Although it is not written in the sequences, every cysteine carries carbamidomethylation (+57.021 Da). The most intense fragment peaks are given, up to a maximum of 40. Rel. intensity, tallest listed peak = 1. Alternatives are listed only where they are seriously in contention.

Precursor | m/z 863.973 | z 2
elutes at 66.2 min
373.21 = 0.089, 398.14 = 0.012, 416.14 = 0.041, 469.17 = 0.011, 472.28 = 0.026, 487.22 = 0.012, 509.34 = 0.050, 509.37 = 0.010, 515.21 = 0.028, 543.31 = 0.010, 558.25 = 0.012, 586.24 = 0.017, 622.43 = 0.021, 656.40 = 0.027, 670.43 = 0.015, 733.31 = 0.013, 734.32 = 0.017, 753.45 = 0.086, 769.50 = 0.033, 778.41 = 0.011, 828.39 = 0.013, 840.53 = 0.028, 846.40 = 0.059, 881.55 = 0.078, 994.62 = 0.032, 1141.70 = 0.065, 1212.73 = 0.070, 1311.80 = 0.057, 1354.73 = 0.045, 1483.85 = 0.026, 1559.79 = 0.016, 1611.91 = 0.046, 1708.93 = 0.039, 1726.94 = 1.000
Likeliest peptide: DGAGDVAFIKPLAVPEK
Chance of being right: 0.99
Formula: C79H127N19O24 | Calculated mass: 1725.9301 Da | Intensity explained: 88% | Backbone bonds with an ion: 12 of 16 | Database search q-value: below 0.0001 | From protein: Serotransferrin (LOC115169858, A0A674DEM6) | Protein positions: 215-231 | Residues whose order the peaks leave open: G2-A3, G4-D5, P15-K17
What each peak is: 1726.94 parent, 373.21 y3, 753.45 y7, 881.55 y8, 1212.73 y11, 1141.70 y10, 846.40 b9, 1311.80 y12, 1611.91 y16, 1354.73 b14, 416.14 b5, 994.62 y9, 515.21 b6, 656.40 y6, 472.28 y4, 1483.85 y14, 586.24 b7, 733.31 b8, 828.39 b9-H2O, 558.25 a7, 398.14 b5-H2O, 543.31 y5

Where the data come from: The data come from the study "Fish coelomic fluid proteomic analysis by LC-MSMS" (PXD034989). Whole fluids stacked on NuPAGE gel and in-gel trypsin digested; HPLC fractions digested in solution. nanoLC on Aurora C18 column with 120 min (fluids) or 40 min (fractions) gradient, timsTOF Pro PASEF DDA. Digestion: trypsin. Mass spectrometer used: timsTOF Pro.